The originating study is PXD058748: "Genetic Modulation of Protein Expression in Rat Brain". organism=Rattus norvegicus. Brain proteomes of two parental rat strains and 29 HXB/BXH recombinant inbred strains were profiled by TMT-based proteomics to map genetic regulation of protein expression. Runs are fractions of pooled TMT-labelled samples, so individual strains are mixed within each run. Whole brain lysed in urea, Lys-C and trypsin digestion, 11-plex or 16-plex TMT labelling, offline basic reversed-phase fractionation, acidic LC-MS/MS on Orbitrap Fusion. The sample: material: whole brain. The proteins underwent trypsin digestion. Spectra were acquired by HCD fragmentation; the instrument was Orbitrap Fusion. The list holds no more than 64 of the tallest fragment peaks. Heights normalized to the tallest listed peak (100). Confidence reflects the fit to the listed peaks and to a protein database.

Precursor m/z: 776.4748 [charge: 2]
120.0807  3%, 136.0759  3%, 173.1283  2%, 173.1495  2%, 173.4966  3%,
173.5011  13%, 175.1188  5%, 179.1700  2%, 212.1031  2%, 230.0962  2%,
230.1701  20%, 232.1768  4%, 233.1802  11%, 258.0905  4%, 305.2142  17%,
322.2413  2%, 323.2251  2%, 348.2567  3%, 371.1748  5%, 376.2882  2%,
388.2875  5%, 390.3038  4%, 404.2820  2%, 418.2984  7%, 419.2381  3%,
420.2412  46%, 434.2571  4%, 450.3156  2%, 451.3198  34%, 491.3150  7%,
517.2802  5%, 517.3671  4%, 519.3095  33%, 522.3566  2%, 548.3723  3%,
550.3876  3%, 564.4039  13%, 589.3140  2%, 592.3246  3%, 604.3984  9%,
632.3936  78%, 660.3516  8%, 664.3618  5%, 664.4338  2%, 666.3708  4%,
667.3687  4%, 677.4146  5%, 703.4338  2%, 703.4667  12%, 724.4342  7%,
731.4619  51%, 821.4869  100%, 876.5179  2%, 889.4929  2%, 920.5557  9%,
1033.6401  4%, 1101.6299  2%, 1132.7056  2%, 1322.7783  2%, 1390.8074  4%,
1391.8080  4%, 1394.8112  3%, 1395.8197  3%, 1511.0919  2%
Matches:
- [+304.2071]-DVLVPC[+57.0215]LK[+304.2071], 99%
Mods: a TMTpro tag on the N-terminus, carbamidomethylation on C6 and a TMTpro tag on K8
Formula: C58[13C]14H124N12[15N]4O18S
Intensity explained: 71%
Bonds covered: 7 of 7
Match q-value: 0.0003
Protein match: Next to BRCA1 gene 1 protein (Nbr1, Q501R9)
Protein's organism: Rattus norvegicus
Neutral mass: 1550.935 Da
Order taken from the database: none
Peaks accounted for:
mz,ion
821.4869,y4
632.3936,b3
731.4619,b4
420.2412,b1
451.3198,y1
519.3095,b2
305.2142,intact tag
564.4039,y2
703.4667,a4
604.3984,a3
920.5557,y5
724.4342,y3
491.3150,a2
371.1748,internal PC[+57.0215]L
258.0905,internal PC[+57.0215]
1033.6401,y6
1132.7056,y7
230.0962,internal PC[+57.0215]-CO
1101.6299,b7